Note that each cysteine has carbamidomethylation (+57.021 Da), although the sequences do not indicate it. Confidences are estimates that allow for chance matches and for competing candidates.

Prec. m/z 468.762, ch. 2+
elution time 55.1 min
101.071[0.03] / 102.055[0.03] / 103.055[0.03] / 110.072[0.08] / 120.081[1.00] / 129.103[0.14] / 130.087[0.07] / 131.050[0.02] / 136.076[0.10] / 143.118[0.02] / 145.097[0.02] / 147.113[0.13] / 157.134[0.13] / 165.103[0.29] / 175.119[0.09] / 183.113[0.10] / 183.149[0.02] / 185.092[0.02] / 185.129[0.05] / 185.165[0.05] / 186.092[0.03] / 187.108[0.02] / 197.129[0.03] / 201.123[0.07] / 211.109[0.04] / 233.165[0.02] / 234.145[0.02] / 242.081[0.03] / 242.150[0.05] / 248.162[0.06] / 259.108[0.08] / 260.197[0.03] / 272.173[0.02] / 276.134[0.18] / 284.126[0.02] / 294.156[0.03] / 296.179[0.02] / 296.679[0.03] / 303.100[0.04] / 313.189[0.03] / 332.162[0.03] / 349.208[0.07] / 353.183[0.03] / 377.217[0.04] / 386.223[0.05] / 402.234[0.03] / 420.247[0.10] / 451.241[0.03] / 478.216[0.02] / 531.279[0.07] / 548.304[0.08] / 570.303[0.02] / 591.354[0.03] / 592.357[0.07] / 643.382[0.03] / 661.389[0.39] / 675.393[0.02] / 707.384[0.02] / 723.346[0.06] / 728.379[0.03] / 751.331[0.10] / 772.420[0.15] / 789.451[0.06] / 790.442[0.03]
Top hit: FQLQATTK, probability 0.99
Share of listed intensity explained: 58%; Cleavages seen: 7 of 7; From protein: Neural cell adhesion molecule L1 (L1CAM, P32004); Order taken from the database: none
What each peak is: 120.081 is imm(F) | 661.389 is y6 | 276.134 is b2 | 772.420 is y7-NH3 | 129.103 is y1-H2O | 147.113 is y1 | 420.247 is y4 | 259.108 is b2-NH3 | 548.304 is y5 | 349.208 is y3 | 531.279 is y5-NH3 | 130.087 is y1-NH3 | 789.451 is y7 | 248.162 is y2 | 242.150 is int(QL) | 386.223 is y7-H2O²⁺ | 101.071 is imm(Q) | 643.382 is y6-H2O | 402.234 is y4-H2O | 313.189 is int(LQA) | 570.303 is b5-H2O

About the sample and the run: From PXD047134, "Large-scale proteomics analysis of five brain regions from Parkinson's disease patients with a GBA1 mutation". Species: Homo sapiens. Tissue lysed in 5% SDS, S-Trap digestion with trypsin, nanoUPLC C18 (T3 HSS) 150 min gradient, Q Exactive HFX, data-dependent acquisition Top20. Recorded for this sample: material: brain tissue; clinical group: idiopathic Parkinson's disease. For digestion, trypsin was used. The spectra were recorded with HCD fragmentation.